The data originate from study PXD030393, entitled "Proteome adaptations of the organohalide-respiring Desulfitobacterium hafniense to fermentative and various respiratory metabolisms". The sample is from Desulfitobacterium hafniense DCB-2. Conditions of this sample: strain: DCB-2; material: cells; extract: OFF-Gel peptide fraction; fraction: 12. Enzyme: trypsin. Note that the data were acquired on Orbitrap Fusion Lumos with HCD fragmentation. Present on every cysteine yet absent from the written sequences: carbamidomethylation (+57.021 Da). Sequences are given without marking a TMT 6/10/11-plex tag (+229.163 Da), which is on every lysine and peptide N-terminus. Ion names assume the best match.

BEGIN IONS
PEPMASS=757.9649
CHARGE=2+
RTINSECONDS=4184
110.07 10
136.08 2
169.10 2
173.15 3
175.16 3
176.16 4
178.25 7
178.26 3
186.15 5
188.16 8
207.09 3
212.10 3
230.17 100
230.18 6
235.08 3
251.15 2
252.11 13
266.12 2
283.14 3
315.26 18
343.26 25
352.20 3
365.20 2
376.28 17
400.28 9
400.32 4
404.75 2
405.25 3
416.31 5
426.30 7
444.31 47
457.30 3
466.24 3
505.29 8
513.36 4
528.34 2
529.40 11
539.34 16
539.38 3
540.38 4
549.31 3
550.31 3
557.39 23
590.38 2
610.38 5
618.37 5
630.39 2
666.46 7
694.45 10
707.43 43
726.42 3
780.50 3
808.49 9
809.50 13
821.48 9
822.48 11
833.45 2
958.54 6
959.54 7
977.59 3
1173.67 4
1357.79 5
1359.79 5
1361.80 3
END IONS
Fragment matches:
m/z 230.17: tag ion
m/z 444.31: b2
m/z 707.43: y4
m/z 343.26: b1
m/z 557.39: b3
m/z 315.26: a1
m/z 376.28: y1
m/z 539.34: y2
m/z 252.11: HN internal
m/z 529.40: a3
m/z 694.45: b4
m/z 110.07: imm(H)
m/z 821.48: y5
m/z 808.49: b5
m/z 666.46: a4
m/z 426.30: b2-H2O
m/z 958.54: y6
m/z 416.31: a2
m/z 610.38: y3
m/z 352.20: TIH internal
m/z 466.24: TIHN internal
m/z 780.50: a5
m/z 212.10: NP internal
m/z 539.38: b3-H2O
m/z 283.14: NPA internal
m/z 136.08: imm(Y)
m/z 365.20: IHN internal
m/z 169.10: PA internal
m/z 251.15: IH internal
m/z 404.75: b5(2+)
Proposed peptide: ITIHNPAYK
Reliability: confident
Mods: only the fixed ones; Molecular formula: C65[13C]8H117N15[15N]2O17; Source protein: O-antigen polymerase (Dhaf_4478, B8FWI1); Location: 391-399; Organism: Desulfitobacterium hafniense; Order not fixed by the main ion series: none